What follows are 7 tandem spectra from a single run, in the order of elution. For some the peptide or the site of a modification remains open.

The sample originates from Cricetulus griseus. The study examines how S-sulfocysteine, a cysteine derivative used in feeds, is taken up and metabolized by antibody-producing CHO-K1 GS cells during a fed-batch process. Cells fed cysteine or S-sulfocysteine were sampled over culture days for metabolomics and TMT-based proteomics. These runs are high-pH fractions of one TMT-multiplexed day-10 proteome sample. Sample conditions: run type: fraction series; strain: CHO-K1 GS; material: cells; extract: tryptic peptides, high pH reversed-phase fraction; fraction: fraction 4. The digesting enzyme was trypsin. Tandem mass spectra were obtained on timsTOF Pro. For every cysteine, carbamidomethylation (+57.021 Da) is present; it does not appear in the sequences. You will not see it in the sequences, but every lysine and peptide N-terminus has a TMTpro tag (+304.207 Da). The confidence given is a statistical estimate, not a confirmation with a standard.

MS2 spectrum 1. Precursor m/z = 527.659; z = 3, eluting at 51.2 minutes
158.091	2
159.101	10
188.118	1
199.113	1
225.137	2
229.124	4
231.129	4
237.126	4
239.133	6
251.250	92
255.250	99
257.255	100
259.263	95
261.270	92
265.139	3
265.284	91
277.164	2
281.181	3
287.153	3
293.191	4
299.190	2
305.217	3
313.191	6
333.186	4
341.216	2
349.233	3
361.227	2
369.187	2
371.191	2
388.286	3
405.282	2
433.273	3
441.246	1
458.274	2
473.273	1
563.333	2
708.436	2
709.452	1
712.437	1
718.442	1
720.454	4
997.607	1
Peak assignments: y(4) = 458.27 | y(1)-NH3 = 158.09 | y(4)-NH3 = 441.25 | tag ion = 305.22
Rank 1: TPSTKPSVR (confidence 60%)

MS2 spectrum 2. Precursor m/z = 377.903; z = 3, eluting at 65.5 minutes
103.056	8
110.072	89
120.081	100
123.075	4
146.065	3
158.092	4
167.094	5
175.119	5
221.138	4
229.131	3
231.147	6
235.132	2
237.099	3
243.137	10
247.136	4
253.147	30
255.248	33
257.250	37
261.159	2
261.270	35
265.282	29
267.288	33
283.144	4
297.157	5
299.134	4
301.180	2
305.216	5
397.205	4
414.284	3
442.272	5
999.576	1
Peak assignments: y(1) +R = 175.12 | b(1) +H = 442.27 | y(1)-NH3 = 158.09 | a(1) = 414.28 | int FL = 261.16 | imm(H) = 110.07 | imm(F) = 120.08 | tag ion = 305.22
Rank 1: HGVFLVR (confidence 80%)

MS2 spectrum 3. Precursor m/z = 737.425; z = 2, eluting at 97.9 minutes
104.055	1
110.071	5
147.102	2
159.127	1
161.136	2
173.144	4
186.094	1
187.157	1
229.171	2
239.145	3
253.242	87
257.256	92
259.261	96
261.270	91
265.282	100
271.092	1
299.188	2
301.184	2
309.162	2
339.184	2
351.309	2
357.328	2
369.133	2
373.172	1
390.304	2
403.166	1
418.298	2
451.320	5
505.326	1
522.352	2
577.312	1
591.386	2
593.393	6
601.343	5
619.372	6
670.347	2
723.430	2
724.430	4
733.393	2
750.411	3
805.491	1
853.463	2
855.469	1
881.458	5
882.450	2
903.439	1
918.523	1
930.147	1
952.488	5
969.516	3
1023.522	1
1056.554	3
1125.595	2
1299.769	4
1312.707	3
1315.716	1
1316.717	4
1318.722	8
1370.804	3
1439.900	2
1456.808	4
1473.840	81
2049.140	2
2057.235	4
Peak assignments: y(1) +K = 451.32 | y(2) +A = 522.35 | y(3) +A = 593.39 | y(4) +M = 724.43 | y(5) +M = 855.47 | y(6) +N = 969.52 | y(7) +S = 1056.55 | b(1) +L = 418.30 | b(2) +S = 505.33 | b(3) +N = 619.37 | b(4) +M = 750.41 | b(5) +M = 881.46 | b(6) +A = 952.49 | b(7) +A = 1023.52 | b(4)-NH3 = 733.39 | a(1) = 390.30 | a(3) = 591.39 | a(5) = 853.46 | precursor = 1473.84 | imm(M) = 104.06
Rank 1: LSNMMAAK (confidence 90%)
Calculated monoisotopic mass: 1472.8340 Da; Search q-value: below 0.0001; Source protein: Sphingosine-1-phosphate lyase 1 (Sgpl1, A0A9J7F126); Protein's organism: Cricetulus griseus

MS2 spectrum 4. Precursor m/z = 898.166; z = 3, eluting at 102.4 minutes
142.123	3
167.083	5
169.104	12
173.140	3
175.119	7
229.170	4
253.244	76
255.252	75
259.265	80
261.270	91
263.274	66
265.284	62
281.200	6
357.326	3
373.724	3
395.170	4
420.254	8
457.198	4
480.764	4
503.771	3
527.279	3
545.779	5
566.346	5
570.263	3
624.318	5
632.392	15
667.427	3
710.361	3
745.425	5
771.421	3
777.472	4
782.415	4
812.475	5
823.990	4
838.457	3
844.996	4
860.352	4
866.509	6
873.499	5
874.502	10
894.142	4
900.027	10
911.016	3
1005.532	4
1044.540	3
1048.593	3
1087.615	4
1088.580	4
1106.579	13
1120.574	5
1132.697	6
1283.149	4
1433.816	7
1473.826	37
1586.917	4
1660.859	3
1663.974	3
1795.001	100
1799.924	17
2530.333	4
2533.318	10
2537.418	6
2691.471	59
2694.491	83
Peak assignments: y(1) +R = 175.12 | y(8)^2+ = 566.35 | y(12) = 1473.83 | y(13) +I = 1586.92 | y(18)^2+ = 1087.62 | b(3) +DVI = 632.39 | b(5) +NQ = 874.50 | b(6) +M = 1005.53 | b(7) +T = 1106.58 | b(7)-H2O = 1088.58
Rank 1: DVINQMTIPASSPATAKPSR (confidence 90%)
Calculated monoisotopic mass: 2691.4875 Da; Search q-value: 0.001

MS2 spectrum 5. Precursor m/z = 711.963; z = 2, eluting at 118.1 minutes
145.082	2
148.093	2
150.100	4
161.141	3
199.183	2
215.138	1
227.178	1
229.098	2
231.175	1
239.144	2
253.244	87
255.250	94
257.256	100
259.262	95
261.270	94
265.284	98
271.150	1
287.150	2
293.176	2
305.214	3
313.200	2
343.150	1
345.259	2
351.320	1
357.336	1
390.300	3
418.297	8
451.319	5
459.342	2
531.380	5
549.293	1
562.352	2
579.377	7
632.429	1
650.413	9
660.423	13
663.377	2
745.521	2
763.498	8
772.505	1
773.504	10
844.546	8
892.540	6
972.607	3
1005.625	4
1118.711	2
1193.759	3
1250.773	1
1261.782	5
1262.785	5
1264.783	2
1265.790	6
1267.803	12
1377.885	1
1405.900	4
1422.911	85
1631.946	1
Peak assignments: y(1) +K = 451.32 | y(2) +Q = 579.38 | y(3) +A = 650.41 | y(4) +L = 763.50 | y(5) +E = 892.54 | y(6) +L = 1005.63 | b(1) +L = 418.30 | b(2) +L = 531.38 | b(3) +E = 660.42 | b(4) +L = 773.50 | b(5) +A = 844.55 | b(6) +Q = 972.61 | y(2)-NH3 = 562.35 | a(1) = 390.30 | a(3) = 632.43 | precursor = 1422.91 | tag ion = 305.21
Rank 1: LLELAQK (confidence 90%)
Calculated monoisotopic mass: 1421.9103 Da; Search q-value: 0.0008

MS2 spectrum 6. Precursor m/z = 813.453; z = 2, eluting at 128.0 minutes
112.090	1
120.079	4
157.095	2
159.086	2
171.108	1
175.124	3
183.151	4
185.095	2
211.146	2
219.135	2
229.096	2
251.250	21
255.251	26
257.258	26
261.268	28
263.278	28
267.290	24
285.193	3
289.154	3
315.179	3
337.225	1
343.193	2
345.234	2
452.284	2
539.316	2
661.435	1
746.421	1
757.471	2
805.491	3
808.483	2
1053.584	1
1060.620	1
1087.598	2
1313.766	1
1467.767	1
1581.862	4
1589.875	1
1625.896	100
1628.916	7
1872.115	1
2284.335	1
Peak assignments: y(8) = 746.42 | y(11) +PLM = 1087.60 | b(1) +F = 452.28 | b(2) +S = 539.32 | y(3)-H2O = 315.18 | precursor = 1625.90 | imm(F) = 120.08
Rank 1: FSPLMTAAGLGTR (confidence 90%)
Calculated monoisotopic mass: 1624.8932 Da; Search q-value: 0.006

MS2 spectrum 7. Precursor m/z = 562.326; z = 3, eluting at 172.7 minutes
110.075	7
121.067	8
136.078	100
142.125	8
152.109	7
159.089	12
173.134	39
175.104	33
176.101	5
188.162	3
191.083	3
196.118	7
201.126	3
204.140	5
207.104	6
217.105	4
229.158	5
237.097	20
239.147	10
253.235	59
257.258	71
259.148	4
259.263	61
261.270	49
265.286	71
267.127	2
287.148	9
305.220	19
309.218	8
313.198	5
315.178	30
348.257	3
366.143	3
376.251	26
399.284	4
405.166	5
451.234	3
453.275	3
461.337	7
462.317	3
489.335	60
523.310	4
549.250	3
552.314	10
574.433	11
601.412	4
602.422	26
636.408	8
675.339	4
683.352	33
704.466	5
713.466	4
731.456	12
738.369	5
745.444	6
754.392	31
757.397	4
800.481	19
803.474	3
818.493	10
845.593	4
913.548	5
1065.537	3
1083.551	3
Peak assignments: y(4) = 552.31 | y(5) +M = 683.35 | y(6) +A = 754.39 | y(9) +ESI = 1083.55 | b(1) +A = 376.25 | b(2) +L = 489.34 | b(3) +L = 602.42 | b(4) +E = 731.46 | b(5) +S = 818.49 | y(9)-H2O = 1065.54 | b(5)-H2O = 800.48 | a(1) = 348.26 | a(2) = 461.34 | imm(Y) = 136.08
Rank 1: ALLESIAMYLTR (confidence 99%)
Calculated monoisotopic mass: 1683.9554 Da; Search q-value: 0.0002